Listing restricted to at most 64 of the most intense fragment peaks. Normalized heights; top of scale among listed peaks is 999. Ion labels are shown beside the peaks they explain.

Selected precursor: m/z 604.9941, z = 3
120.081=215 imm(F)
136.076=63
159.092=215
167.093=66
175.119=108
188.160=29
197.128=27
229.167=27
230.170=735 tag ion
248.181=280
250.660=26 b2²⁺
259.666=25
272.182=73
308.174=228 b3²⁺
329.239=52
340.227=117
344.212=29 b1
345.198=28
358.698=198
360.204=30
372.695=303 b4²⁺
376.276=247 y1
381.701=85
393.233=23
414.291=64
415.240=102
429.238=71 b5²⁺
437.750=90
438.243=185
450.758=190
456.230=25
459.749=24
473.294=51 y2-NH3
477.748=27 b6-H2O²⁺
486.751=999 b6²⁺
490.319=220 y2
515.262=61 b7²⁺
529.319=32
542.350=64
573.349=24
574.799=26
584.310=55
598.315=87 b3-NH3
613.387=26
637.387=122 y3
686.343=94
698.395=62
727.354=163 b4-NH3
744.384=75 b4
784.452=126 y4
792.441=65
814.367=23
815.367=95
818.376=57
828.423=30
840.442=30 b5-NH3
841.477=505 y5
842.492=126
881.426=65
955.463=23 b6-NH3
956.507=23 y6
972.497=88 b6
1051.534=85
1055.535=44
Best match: [+229.1629]-NRDELN[+0.9840]GFFNK[+229.1629]
Conf.: 99%
Modified residues: a TMT 6/10/11-plex tag on the N-terminus, deamidation on N6 and a TMT 6/10/11-plex tag on K11; Calculated monoisotopic mass: 1811.9572 Da; Error: +1.8 ppm; Matched intensity: 59%; Bonds covered: 10 of 10; Protein: Thromboxane-A synthase (TBXAS1, P24557); Protein positions: 247-257; Neutral mass: 1811.960 Da; Order not shown by the fragments: none

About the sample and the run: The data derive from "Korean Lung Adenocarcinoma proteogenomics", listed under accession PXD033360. The sample was prepared from Homo sapiens. Sample details: material: lung tissue; clinical group: never-smoker lung adenocarcinoma without EGFR or ALK alteration; extract: tryptic peptides, high-pH reversed-phase fraction, global proteome; fraction: 15. Protein digestion was performed with trypsin. Instrument and fragmentation method: Q Exactive, HCD.